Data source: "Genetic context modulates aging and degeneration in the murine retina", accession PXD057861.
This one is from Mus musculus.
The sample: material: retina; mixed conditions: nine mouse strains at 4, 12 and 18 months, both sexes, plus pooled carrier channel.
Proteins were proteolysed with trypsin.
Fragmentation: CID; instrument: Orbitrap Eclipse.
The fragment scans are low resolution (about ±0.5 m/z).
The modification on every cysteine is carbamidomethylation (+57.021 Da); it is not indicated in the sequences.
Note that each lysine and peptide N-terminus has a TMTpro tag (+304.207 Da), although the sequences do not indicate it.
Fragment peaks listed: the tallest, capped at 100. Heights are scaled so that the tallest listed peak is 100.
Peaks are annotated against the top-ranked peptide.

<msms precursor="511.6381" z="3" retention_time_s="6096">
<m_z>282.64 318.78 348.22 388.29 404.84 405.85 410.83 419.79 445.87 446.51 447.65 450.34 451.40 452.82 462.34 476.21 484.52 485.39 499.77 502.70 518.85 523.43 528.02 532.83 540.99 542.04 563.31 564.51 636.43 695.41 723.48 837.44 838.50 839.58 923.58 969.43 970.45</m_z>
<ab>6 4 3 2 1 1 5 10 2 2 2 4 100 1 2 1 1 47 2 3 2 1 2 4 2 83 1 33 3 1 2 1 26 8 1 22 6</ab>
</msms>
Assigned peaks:
- 451.40: y1
- 564.51: y2
- 282.64: y2++
- 636.43: b3
- 318.78: b3++
- 723.48: b4
- 838.50: b5
- 419.79: b5++
- 969.43: b6
- 485.39: b6++
- 542.04: b7++
- 410.83: b5-H2O++
- 532.83: b7-H2O++
- 839.58: b5 13C
- 970.45: b6 13C
Candidate peptides:
  AFLSDMIK 0.99
Modified residues: only the fixed ones; Theoretical neutral mass: 1531.8929 Da; Backbone bonds with an ion: 5 of 7; From protein: Lipopolysaccharide-responsive and beige-like anchor protein (Lrba, Q9ESE1); Position in protein: 841-848; Organism: Mus musculus; Observed mass: 1531.892 Da; Stretches of unproven order: A1-L3